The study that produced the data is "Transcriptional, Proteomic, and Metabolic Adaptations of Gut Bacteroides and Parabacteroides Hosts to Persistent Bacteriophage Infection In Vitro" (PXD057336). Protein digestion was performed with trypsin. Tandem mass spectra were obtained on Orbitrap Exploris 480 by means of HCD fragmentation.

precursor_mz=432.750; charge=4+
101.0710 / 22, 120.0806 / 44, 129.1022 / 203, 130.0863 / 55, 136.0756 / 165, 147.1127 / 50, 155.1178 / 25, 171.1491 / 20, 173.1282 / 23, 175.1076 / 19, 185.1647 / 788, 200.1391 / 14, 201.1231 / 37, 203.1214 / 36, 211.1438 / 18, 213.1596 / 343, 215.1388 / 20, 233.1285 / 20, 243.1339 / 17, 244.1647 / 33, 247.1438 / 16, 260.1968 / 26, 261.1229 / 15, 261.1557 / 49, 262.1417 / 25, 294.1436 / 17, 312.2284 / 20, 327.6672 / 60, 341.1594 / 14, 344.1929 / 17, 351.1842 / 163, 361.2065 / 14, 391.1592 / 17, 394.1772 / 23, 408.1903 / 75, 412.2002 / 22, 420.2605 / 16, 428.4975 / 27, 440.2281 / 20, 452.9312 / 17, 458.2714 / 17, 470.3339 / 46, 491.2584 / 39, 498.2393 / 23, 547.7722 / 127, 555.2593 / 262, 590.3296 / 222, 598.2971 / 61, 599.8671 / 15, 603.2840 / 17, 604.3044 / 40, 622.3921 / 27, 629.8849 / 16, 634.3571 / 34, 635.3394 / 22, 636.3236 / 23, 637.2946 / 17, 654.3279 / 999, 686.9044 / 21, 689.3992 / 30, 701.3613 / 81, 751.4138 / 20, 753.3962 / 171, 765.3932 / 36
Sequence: QNINGDKFNVKPILK
Conf.: highly likely
PTMs: none
Molecular formula: C78H130N22O22
Monoisotopic mass: 1726.9730 Da
Backbone bonds with an ion: 5 of 14
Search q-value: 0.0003
Fragment ions:
a1 101.07
F immonium 120.08
y1-H2O 129.10
y1-NH3 130.09
y1 147.11
y2 260.20
y11+++ 420.26
precursor-NH3++++ 428.50
y12+++ 458.27
y4 470.33
y11++ 629.88
y12++ 686.90
Likely interfering peptide: LVVFM[+15.9949]NK, charge 2, m/z 433.74; its peaks: b2 213.16, y2 261.16, b3 312.23, y3 408.19, y4 555.26, y5 654.33, y6 753.40